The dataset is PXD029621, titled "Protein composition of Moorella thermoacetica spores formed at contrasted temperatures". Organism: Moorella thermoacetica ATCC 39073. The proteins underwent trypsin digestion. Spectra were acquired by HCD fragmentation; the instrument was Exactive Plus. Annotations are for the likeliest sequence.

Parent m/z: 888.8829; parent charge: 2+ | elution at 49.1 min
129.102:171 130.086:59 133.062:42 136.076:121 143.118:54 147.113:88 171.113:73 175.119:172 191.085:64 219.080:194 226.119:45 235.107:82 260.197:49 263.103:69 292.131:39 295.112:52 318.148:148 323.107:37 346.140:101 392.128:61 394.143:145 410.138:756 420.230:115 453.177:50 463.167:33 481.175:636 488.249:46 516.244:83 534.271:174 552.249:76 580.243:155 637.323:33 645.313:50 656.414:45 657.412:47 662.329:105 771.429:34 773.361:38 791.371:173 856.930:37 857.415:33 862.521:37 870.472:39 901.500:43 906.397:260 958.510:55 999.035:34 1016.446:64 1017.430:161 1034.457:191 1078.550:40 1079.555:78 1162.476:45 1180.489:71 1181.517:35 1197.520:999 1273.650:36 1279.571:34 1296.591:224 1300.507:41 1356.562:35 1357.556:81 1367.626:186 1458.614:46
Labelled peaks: 147.113 y1, 260.197 y2, 420.230 y3, 534.271 y4, 662.329 y5, 791.371 y6, 906.397 y7, 1034.457 y8, 1197.520 y9, 1296.591 y10, 1367.626 y11, 263.103 b2, 410.138 b3, 481.175 b4, 580.243 b5, 129.102 y1-18, 130.086 y1-17, 773.361 y6-18, 1016.446 y8-18, 1017.430 y8-17, 1180.489 y9-17, 1279.571 y10-17, 346.140 b3-64, 392.128 b3-18, 463.167 b4-18, 516.244 b5-64, 235.107 a2, 453.177 a4, 552.249 a5, 143.118 internal AV-28, 171.113 internal AV, 191.085 internal M[Oxidation]A-28, 219.080 internal M[Oxidation]A, 292.131 internal YQ, 295.112 internal FM[Oxidation], 318.148 internal M[Oxidation]AV, 136.076 Y immonium
Best match: DFM[Oxidation]AVYQDEQNC[Carbamidomethyl]LK 99%
Mods: oxidation on M3 and carbamidomethylation on C12 | Elemental formula: C75H113N19O27S2 | Precursor mass error: +1.0 ppm